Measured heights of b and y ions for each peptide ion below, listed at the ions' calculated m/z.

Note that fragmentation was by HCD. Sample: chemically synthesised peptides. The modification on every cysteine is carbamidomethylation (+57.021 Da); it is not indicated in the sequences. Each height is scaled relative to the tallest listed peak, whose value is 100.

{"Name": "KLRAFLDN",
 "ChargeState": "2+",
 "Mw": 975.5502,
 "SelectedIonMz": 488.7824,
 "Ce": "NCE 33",
 "mz_values": [133.061,242.186,248.088,308.700,361.172,365.242,398.287,422.756,469.325,616.393,729.477,735.378,844.504,848.462],
 "intensity_values": [69,5,15,18,4,48,10,100,8,33,36,14,42,21],
 "ion": ["y_1","b_2","y_2","b_5 2+","y_3","b_6 2+","b_3","b_7 2+","b_4","b_5","b_6","y_6","b_7","y_7"]}

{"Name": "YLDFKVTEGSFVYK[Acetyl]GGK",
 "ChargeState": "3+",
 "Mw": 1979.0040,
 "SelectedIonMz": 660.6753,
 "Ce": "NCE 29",
 "mz_values": [147.113,204.134,261.156,277.155,297.666,334.176,347.200,392.182,420.734,431.261,594.325,644.316,667.345,693.393,693.851,721.388,766.413,794.922,840.461,852.436,908.978,927.493,984.515,1113.557,1140.557,1214.605,1287.626,1313.674],
 "intensity_values": [9,4,33,30,4,7,7,12,3,35,100,4,3,68,4,22,3,17,25,72,15,12,31,12,12,28,10,19],
 "ion": ["y_1","y_2","y_3","b_2","y_5 2+","b_5 2+","y_6 2+","b_3","y_7 2+","y_4","y_5","b_11 2+","b_5","y_6","b_12 2+","y_13 2+","b_6","y_14 2+","y_7","y_15 2+","y_16 2+","y_8","y_9","y_10","b_10","y_11","b_11","y_12"]}

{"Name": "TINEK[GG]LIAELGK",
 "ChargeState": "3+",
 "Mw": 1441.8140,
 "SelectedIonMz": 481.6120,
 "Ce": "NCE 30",
 "mz_values": [147.113,204.134,215.139,259.153,315.695,317.218,329.182,350.685,407.227,446.261,458.225,493.306,499.287,517.298,557.827,614.848,630.382,671.390,700.362,743.466,813.446,985.604,1114.647],
 "intensity_values": [9,31,31,1,5,36,6,3,2,22,6,7,2,100,13,17,61,3,8,32,16,7,2],
 "ion": ["y_1","y_2","b_2","y_5 2+","y_6 2+","y_3","b_3","b_5 2+","b_6 2+","y_4","b_4","y_8 2+","b_8 2+","y_5","y_9 2+","y_10 2+","y_6","y_11 2+","b_5","y_7","b_6","y_8","y_9"]}

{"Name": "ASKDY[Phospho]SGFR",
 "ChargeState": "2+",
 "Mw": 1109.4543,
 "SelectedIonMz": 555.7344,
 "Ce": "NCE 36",
 "mz_values": [159.076,175.119,322.187,379.209,402.198,466.241,476.700,520.216,645.228,709.271,789.281,824.297,952.392,1039.424],
 "intensity_values": [5,13,4,7,5,16,46,35,1,38,2,100,12,4],
 "ion": ["b_2","y_1","y_2","y_3","b_4","y_4","y_7 2+","y_8 2+","b_5","y_5","b_7","y_6","y_7","y_8"]}

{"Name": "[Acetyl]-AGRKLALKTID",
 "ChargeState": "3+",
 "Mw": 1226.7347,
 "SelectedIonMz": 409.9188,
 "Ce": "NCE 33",
 "mz_values": [134.045,171.076,228.140,247.129,284.682,320.200,327.178,348.177,376.742,440.790,455.272,476.271,491.314,547.856,557.851,568.357,589.356,639.394,660.393,752.478,880.573],
 "intensity_values": [62,3,2,16,42,11,25,4,6,41,100,27,50,4,16,14,14,25,13,30,9],
 "ion": ["y_1","b_2","b_4 2+","y_2","b_5 2+","b_6 2+","b_3","y_3","b_7 2+","b_8 2+","b_4","y_4","b_9 2+","b_10 2+","y_10 2+","b_5","y_5","b_6","y_6","b_7","b_8"]}

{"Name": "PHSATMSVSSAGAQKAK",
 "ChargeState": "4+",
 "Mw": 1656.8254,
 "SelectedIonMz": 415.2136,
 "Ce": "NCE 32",
 "mz_values": [147.113,218.150,235.119,247.622,273.174,301.685,313.142,322.151,337.203,346.245,356.658,380.719,393.188,424.235,473.769,474.303,494.236,517.285,545.341,582.806,602.362,625.276,673.399,712.308,760.431,847.463],
 "intensity_values": [17,13,74,3,4,18,2,13,42,20,5,34,20,100,19,13,58,33,15,2,94,14,56,17,32,65],
 "ion": ["y_1","y_2","b_2","b_5 2+","y_5 2+","y_6 2+","b_6 2+","b_3","y_7 2+","y_3","b_7 2+","y_8 2+","b_4","y_9 2+","y_10 2+","y_4","b_5","y_11 2+","y_5","y_12 2+","y_6","b_6","y_7","b_7","y_8","y_9"]}

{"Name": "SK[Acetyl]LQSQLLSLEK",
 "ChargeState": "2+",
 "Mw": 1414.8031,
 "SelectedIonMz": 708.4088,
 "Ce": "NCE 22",
 "mz_values": [147.113,258.145,276.155,371.229,389.239,476.271,499.287,579.840,586.320,589.356,664.893,702.440,714.378,827.462,830.498,917.530,940.546,1027.578,1045.589,1140.662,1158.673,1269.705],
 "intensity_values": [11,93,14,48,12,48,21,7,7,15,7,14,6,12,12,52,23,10,69,6,100,9],
 "ion": ["y_1","b_2","y_2","b_3","y_3","y_4","b_4","y_10 2+","b_5","y_5","y_11 2+","y_6","b_6","b_7","y_7","y_8","b_8","b_9","y_9","b_10","y_10","b_11"]}

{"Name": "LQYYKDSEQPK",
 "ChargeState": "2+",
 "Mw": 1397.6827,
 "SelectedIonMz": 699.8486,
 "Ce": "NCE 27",
 "mz_values": [242.150,244.166,372.224,405.213,579.277,588.299,643.307,703.326,811.398,831.421,994.484,1027.473,1155.532,1157.547],
 "intensity_values": [87,73,7,27,60,20,40,33,13,33,53,13,33,100],
 "ion": ["b_2","y_2","y_3","b_3","y_9 2+","y_5","y_10 2+","y_6","b_6","y_7","y_8","b_8","b_9","y_9"]}

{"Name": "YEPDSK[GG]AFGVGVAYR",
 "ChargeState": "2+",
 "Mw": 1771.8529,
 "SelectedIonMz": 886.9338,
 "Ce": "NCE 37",
 "mz_values": [175.119,293.113,338.182,409.219,508.288,565.309,664.378,721.399,740.881,868.468,939.505,1181.643,1268.675,1383.702,1480.754],
 "intensity_values": [22,10,8,11,6,32,13,65,6,85,100,18,34,18,22],
 "ion": ["y_1","b_2","y_2","y_3","y_4","y_5","y_6","y_7","y_13 2+","y_8","y_9","y_10","y_11","y_12","y_13"]}

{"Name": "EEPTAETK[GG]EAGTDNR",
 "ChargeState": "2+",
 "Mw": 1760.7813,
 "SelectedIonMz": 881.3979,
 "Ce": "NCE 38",
 "mz_values": [175.119,259.092,289.162,404.189,502.741,505.237,528.230,553.265,562.258,633.295,653.305,752.355,762.338,1004.476,1105.523,1234.566,1305.603,1406.651,1503.703],
 "intensity_values": [11,17,100,10,5,8,3,4,41,63,2,17,72,44,71,52,39,23,16],
 "ion": ["y_1","b_2","y_2","y_3","y_8 2+","y_4","b_5","y_9 2+","y_5","y_6","y_11 2+","y_13 2+","y_7","y_8","y_9","y_10","y_11","y_12","y_13"]}